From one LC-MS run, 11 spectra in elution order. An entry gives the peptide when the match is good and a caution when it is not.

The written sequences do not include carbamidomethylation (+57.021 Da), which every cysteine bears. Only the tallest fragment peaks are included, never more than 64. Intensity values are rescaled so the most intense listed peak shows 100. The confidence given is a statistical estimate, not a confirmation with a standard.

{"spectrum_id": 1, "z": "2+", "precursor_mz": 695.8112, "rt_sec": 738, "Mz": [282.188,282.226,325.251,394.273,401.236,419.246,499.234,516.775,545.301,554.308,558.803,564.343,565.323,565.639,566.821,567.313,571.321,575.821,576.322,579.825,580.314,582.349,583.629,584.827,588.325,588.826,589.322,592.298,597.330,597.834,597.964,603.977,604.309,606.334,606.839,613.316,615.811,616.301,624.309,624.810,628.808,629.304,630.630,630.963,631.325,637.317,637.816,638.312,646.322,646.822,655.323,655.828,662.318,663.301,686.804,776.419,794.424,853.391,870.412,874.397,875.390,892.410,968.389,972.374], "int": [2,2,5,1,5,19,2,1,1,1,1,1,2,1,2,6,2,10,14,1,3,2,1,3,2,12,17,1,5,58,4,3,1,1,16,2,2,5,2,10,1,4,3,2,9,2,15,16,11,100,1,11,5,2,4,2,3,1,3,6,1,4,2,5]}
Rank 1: R(+6)R(+6)S(ph)TS(ph)PDHTR(+6)
Reliability: leaning
Also possible: R(+6)R(+6)ST(ph)S(ph)PDHTR(+6) (doubtful)
Identified fragments under the best match:
y2 282.19
y3 419.25
y5 631.33
b2 325.25
b7 972.37
y3-H2O 401.24
y5-H2O 613.32
y8-H3PO4 968.39
b3-H3PO4 394.27
b5-H3PO4 662.32
b7-H3PO4 874.40
parent-H3PO4 2+ 646.82
parent-H2O 2+ 686.80

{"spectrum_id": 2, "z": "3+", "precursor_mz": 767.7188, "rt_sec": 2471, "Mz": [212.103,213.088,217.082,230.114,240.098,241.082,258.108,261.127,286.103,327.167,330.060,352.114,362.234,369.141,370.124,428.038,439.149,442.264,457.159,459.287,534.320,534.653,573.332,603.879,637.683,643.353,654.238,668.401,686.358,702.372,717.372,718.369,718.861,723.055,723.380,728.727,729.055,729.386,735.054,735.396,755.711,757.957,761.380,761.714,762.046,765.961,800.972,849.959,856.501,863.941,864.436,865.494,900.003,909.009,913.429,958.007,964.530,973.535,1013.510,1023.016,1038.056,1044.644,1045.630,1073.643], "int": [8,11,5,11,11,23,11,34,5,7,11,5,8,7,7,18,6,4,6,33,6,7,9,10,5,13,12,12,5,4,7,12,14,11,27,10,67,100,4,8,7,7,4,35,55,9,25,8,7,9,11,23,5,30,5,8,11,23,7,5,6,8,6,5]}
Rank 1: QEESES(ph)PVER(+6)PLK(+4)ENPPNK(+4)
Reliability: confident
Identified fragments:
y3 362.23
y4 459.29
y5 573.33
y6 702.37
y9 1044.64
y10 2+ 603.88
y11 2+ 668.40
y14 2+ 849.96
y16 2+ 958.01
b2 258.11
y4-NH3 442.26
y13-NH3 2+ 757.96
y14-H3PO4 2+ 800.97
y15-H3PO4 2+ 865.49
y16-H3PO4 2+ 909.01
y17-H3PO4 2+ 973.54
y17-H2O 2+ 1013.51
y18-H3PO4 2+ 1038.06
b2-H2O 240.10
b2-NH3 241.08
b3-H2O 369.14
b3-NH3 370.12
b4-NH3 457.16
b15-NH3 2+ 913.43
a2 230.11
parent-H3PO4 3+ 735.05
parent-H2O 3+ 761.71
parent-NH3 3+ 762.05
NP internal 212.10
ES internal 217.08

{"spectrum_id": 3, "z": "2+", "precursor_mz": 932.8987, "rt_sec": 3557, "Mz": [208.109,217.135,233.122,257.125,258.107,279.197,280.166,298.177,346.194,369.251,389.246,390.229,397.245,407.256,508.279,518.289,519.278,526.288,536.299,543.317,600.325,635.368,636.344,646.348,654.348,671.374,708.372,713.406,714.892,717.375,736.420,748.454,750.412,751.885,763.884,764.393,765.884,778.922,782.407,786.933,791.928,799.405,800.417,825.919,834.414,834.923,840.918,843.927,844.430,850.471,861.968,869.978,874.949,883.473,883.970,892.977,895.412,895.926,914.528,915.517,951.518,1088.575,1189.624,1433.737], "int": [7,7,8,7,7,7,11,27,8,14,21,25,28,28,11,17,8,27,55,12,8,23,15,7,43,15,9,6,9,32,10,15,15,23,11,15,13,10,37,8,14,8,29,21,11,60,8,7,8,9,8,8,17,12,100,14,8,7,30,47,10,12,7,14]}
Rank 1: S(ph)PS(ph)PFTHTHLAQGYR(+6)
Reliability: fairly confident
Identified fragments:
y5 600.33
y6 713.41
y7 850.47
y8 951.52
y9 1088.58
y10 1189.62
y12 1433.74
y12 2+ 717.38
y12-H2O 2+ 708.37
y13-H3PO4 2+ 751.89
y14-H3PO4 2+ 800.42

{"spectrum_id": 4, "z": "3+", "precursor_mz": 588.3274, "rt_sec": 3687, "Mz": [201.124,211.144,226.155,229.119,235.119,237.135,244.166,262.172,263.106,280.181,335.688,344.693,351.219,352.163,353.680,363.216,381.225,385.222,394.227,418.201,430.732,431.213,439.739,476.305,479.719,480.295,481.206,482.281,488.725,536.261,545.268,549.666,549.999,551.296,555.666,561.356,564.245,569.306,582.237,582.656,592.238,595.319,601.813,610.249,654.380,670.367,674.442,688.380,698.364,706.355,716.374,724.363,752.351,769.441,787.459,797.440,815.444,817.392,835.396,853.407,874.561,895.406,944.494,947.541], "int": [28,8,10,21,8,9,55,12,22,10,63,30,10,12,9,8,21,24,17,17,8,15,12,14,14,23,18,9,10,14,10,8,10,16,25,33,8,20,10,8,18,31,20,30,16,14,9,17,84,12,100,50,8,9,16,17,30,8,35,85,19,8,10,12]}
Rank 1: HR(+6)SLT(ph)AHSLLPLAEK(+4)
Reliability: tentative
Also possible: HR(+6)S(ph)LTAHSLLPLAEK(+4) (tentative)
Identified fragments under the best match:
y2 280.18
y3 351.22
y5 561.36
y6 674.44
y8 874.56
b6 752.35
b8 2+ 488.73
b9 2+ 545.27
b10 2+ 601.81
y2-H2O 262.17
b6-H3PO4 654.38
b8-H3PO4 2+ 439.74
b8-H2O 2+ 479.72
b9-H2O 2+ 536.26
b12-NH3 2+ 698.36
a6 724.36
parent-H3PO4 3+ 555.67
parent-NH3 3+ 582.66

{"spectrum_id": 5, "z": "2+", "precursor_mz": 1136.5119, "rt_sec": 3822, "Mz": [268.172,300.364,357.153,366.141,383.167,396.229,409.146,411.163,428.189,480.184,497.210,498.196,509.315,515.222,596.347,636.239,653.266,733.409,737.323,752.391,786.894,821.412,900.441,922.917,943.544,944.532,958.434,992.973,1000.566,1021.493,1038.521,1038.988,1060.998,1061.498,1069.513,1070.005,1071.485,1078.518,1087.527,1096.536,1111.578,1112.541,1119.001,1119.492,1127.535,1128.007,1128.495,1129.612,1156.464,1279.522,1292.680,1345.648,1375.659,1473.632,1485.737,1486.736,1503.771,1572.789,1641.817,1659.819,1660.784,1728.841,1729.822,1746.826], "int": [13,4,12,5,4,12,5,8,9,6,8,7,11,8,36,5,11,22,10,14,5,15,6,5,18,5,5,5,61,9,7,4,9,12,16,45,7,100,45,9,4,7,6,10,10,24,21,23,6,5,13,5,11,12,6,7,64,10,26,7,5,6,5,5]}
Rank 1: NGGQASSS(ph)PNYEGPLHSLQSR(+6)
Reliability: confident
Identified fragments:
y2 268.17
y3 396.23
y4 509.32
y5 596.35
y6 733.41
y8 943.54
y9 1000.57
y10 1129.61
y11 1292.68
y13 1503.77
y13 2+ 752.39
y16 2+ 922.92
y17 2+ 958.43
b4 357.15
b5 428.19
b6 515.22
y13-NH3 1486.74
y14-H3PO4 1572.79
y14-H3PO4 2+ 786.89
y15-H3PO4 1659.82
b5-NH3 411.16
b6-H2O 497.21
b6-NH3 498.20
parent-H3PO4 2+ 1087.53
parent-NH3 2+ 1128.01

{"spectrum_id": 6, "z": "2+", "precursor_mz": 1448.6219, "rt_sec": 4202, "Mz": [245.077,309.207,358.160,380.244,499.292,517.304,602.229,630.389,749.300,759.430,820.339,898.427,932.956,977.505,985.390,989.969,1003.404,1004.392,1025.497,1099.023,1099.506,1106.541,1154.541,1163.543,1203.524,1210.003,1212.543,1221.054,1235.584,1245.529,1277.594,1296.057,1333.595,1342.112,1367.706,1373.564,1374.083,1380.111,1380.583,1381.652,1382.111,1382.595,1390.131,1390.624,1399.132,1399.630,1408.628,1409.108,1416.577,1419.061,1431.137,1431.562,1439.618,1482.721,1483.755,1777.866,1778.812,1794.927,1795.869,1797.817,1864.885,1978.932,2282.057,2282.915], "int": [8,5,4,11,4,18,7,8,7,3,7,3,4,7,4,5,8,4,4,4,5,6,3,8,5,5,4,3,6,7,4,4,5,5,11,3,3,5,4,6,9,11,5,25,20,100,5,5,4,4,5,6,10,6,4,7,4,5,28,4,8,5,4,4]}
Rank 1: DEIDEFANS(ph)PSEDK(+4)EESMEIHATGK(+4)
Reliability: confident
Identified fragments:
y3 309.21
y4 380.24
y5 517.30
y6 630.39
y7 759.43
y9 977.51
y10 1106.54
y11 1235.58
y12 1367.71
y13 1482.72
y16 1795.87
y16 2+ 898.43
y21 2+ 1212.54
b2 245.08
b3 358.16
b5 602.23
b6 749.30
b7 820.34
b24 2+ 1373.56
y5-H2O 499.29
y16-H2O 1777.87
y16-NH3 1778.81
y17-H3PO4 1864.89
y17-H3PO4 2+ 932.96
y18-H3PO4 1978.93
y18-H3PO4 2+ 989.97
y19-H3PO4 2+ 1025.50
y20-H3PO4 2+ 1099.02
y21-H3PO4 2+ 1163.54
y21-H2O 2+ 1203.52
y22-H3PO4 2+ 1221.05
y23-H3PO4 2+ 1277.59
y24-H3PO4 2+ 1342.11
y24-H2O 2+ 1382.11
y24-NH3 2+ 1382.60
b9-H3PO4 1003.40
b13-H3PO4 1431.56
b21-H3PO4 2+ 1210.00
b22-H3PO4 2+ 1245.53
b23-H3PO4 2+ 1296.06
parent-H3PO4 2+ 1399.63
parent-H2O 2+ 1439.62

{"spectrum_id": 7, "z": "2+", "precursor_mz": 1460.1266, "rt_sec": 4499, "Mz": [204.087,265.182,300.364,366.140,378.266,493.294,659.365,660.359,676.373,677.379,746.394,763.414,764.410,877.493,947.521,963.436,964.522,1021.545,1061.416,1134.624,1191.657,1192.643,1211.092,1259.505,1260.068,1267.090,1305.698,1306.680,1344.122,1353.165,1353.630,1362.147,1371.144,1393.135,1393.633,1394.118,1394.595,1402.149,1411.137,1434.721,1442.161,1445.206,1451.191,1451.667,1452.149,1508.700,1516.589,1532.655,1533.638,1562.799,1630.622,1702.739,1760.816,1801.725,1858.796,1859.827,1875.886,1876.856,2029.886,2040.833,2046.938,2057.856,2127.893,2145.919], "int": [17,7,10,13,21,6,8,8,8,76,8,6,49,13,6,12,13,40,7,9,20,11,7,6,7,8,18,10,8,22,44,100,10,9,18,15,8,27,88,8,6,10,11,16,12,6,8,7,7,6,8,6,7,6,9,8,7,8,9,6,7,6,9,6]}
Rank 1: S(ph)SQGTESGK(+4)DS(ph)EQENGLGSLSPSDLNK(+4)
Reliability: doubtful
Also possible: SS(ph)QGTESGK(+4)DS(ph)EQENGLGSLSPSDLNK(+4) (doubtful); SSQGTES(ph)GK(+4)DS(ph)EQENGLGSLSPSDLNK(+4) (doubtful); SSQGT(ph)ESGK(+4)DS(ph)EQENGLGSLSPSDLNK(+4) (doubtful)
Identified fragments under the best match:
y2 265.18
y3 378.27
y4 493.29
y6 677.38
y7 764.41
y8 877.49
y9 964.52
y10 1021.55
y11 1134.62
y12 1191.66
y13 1305.70
y15 1562.80
b10 1061.42
y6-H2O 659.37
y6-NH3 660.36
y7-H2O 746.39
y18-H3PO4 1875.89
y24-H2O 2+ 1260.07
b10-H3PO4 963.44
b14-H3PO4 1516.59
b15-H3PO4 1630.62
b20-H3PO4 2057.86
parent-H3PO4 2+ 1411.14

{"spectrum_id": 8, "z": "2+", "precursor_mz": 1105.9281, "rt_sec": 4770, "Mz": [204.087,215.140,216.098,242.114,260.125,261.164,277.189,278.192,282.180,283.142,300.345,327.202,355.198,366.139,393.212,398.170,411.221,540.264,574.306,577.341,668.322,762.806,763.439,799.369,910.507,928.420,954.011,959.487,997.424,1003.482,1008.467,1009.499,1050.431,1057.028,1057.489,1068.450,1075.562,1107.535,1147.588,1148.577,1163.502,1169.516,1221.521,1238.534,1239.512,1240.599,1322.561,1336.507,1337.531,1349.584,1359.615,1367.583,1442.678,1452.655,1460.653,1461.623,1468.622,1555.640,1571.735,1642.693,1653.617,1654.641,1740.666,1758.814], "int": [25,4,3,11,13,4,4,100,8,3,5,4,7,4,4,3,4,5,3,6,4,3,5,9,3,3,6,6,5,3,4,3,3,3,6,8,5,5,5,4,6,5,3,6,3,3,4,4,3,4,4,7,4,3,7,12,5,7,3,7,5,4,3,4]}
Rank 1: SATLSSTES(ph)TAS(ph)EMQEEMK(+4)
Reliability: tentative
Also possible: SATLSS(ph)TESTAS(ph)EMQEEMK(+4) (doubtful); SATLSST(ph)ESTAS(ph)EMQEEMK(+4) (doubtful); SATLS(ph)STESTAS(ph)EMQEEMK(+4) (doubtful)
Identified fragments under the best match:
y2 282.18
y3 411.22
y4 540.26
y5 668.32
y6 799.37
y7 928.42
b3 260.13
y3-H2O 393.21
y8-H3PO4 997.42
y9-H3PO4 1068.45
y10-H3PO4 1169.52
y11-H3PO4 1336.51
y14-H3PO4 1653.62
y15-H3PO4 1740.67
b3-H2O 242.11
b4-H2O 355.20

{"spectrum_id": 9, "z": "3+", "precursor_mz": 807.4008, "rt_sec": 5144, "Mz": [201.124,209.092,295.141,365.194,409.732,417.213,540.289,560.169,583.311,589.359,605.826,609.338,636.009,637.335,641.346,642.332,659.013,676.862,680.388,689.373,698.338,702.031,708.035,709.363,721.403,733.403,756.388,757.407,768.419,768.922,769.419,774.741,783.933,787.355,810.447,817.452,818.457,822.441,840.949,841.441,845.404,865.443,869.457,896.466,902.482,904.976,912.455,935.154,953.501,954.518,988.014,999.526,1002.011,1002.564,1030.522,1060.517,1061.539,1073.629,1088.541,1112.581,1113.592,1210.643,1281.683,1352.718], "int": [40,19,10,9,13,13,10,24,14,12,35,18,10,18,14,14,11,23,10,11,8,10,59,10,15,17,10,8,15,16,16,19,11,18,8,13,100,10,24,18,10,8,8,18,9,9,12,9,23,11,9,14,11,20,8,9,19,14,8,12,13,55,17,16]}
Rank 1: SLFS(ph)PQNTLAAPTGHPPTSGVEK(+4)
Reliability: confident
Identified fragments:
y7 721.40
y8 818.46
y8 2+ 409.73
y11 1113.59
y12 1210.64
y12 2+ 605.83
y13 1281.68
y13 2+ 641.35
y14 1352.72
y14 2+ 676.86
y15 2+ 733.40
y16 2+ 783.93
y17 2+ 840.95
y18 2+ 904.98
y19 2+ 953.50
b2 201.12
y18-NH3 2+ 896.47
y20-H3PO4 2+ 988.01
y21-H3PO4 2+ 1061.54
b4-H3PO4 417.21
b6-H3PO4 642.33
b11-H3PO4 1112.58
parent-H3PO4 3+ 774.74

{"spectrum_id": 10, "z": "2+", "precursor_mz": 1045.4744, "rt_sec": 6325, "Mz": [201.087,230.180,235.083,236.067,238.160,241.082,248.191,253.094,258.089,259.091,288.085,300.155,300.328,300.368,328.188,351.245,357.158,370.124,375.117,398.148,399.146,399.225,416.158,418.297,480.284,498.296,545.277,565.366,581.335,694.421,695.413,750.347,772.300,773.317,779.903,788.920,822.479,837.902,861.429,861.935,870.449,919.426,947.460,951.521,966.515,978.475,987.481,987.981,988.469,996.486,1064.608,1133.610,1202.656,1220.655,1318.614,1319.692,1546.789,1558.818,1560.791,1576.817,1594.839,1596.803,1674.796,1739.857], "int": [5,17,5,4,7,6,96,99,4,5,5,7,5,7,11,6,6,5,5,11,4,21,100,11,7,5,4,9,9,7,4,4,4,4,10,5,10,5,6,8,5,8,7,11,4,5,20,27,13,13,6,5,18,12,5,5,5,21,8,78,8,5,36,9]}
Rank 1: DHYPCVSS(ph)LEQLTELGR(+6)
Reliability: leaning
Also possible: DHYPCVS(ph)SLEQLTELGR(+6) (doubtful)
Identified fragments under the best match:
y2 238.16
y3 351.25
y4 480.28
y5 581.34
y6 694.42
y7 822.48
y8 951.52
y9 1064.61
y14 1674.80
y14 2+ 837.90
y15 2+ 919.43
b2 253.09
b3 416.16
b6 772.30
y10-H3PO4 1133.61
y11-H3PO4 1220.66
y14-H3PO4 1576.82
y14-H3PO4 2+ 788.92
y15-H3PO4 1739.86
y15-H3PO4 2+ 870.45
b2-H2O 235.08
b3-H2O 398.15
parent-H3PO4 2+ 996.49
PC internal 258.09
ELG internal 300.16
PCV internal 357.16

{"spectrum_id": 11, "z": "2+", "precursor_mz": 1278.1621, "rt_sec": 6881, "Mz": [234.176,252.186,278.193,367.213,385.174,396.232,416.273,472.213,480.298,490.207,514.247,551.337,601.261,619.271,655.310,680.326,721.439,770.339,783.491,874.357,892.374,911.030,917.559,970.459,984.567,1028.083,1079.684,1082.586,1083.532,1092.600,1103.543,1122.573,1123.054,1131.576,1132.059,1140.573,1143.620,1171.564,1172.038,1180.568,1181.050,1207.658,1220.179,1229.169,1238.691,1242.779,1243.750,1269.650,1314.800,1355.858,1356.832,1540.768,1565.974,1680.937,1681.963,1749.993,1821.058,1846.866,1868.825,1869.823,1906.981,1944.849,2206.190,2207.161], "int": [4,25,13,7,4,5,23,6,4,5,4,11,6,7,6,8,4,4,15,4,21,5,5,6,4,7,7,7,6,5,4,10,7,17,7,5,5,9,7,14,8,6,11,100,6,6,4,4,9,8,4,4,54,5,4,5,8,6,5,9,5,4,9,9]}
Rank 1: TATESFAS(ph)DPILYR(+6)PVAVALDTK(+4)
Reliability: confident
Identified fragments:
y2 252.19
y3 367.21
y4 480.30
y5 551.34
y7 721.44
y9 917.56
y10 1079.68
y14 1565.97
y14 2+ 783.49
b5 490.21
y2-H2O 234.18
y16-H3PO4 1749.99
y17-H3PO4 1821.06
y17-H3PO4 2+ 911.03
y18-H3PO4 2+ 984.57
y19-H3PO4 2+ 1028.08
y20-H3PO4 2+ 1092.60
b4-H2O 385.17
b5-H2O 472.21
b6-H2O 619.27
b9-H3PO4 892.37
b14-H3PO4 1540.77
b18-H3PO4 1906.98
b21-H3PO4 2206.19
parent-H3PO4 2+ 1229.17
parent-NH3 2+ 1269.65

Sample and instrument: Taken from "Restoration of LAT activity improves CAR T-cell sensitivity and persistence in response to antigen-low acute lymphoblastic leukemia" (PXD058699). The sample under study is from Homo sapiens. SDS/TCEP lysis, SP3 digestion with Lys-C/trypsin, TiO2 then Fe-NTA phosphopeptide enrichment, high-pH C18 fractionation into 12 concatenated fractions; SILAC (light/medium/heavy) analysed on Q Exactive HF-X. Enzyme used for proteolysis: trypsin. The measurements used Q Exactive HF-X as the mass spectrometer and HCD for fragmentation.